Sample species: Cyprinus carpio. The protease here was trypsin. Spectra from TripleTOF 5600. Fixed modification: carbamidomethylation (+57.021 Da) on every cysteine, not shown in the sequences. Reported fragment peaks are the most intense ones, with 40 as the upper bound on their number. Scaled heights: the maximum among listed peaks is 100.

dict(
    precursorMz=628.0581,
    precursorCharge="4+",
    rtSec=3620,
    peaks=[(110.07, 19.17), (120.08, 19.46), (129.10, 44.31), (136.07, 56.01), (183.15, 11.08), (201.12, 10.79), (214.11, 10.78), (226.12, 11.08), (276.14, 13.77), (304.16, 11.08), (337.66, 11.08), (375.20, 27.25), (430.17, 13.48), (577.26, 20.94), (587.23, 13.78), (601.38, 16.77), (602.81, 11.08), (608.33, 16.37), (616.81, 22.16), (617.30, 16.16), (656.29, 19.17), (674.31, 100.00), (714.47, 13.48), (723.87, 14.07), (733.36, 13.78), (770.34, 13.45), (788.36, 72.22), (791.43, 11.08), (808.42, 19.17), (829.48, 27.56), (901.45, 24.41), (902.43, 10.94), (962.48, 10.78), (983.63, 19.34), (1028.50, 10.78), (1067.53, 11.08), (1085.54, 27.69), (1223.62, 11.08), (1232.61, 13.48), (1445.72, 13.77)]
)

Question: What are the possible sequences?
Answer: DKVAGHSLGYGFVNYLNPSDAER [very strong]

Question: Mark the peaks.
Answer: 674.31: y6, 788.36: y7, 136.07: immonium Y, 1085.54: b11, 375.20: y3, 901.45: y8, 616.81: b12²⁺, 577.26: y5, 120.08: immonium F, 110.07: immonium H, 656.29: y6-H2O, 808.42: b8, 608.33: b6, 1445.72: b14, 1232.61: b12, 770.34: y7-H2O, 226.12: b2-H2O, 304.16: y2, 337.66: y6²⁺, 1067.53: b11-H2O, 1028.50: b10

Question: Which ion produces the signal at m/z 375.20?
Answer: The peak at m/z 375.20 is y3: the last 3 residues (AER), charge 1+.

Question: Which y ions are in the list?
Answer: y2, y3, y5, y6, y7 and y8.